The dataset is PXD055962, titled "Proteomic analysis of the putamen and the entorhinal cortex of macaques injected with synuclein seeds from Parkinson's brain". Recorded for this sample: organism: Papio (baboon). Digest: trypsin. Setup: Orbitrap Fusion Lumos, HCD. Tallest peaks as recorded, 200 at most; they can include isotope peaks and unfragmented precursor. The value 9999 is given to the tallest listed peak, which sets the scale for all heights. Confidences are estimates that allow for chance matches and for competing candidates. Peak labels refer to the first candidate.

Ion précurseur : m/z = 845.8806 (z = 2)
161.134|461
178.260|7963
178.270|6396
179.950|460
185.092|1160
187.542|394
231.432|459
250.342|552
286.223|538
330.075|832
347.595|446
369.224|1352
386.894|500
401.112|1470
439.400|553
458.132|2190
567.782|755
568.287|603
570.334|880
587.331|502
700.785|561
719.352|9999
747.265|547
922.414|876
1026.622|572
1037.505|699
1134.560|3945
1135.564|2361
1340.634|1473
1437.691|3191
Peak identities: 330.08 (b3) | 401.11 (b4) | 458.13 (b5) | 567.78 (y9++) | 568.29 (y9++ isotope) | 1037.51 (y8) | 1134.56 (y9) | 1135.56 (y9 isotope)
Proposed sequence: C(pyrocam)EGAGVPPPAFEWYK
Confidence: tentative, 40%
Competing matches: none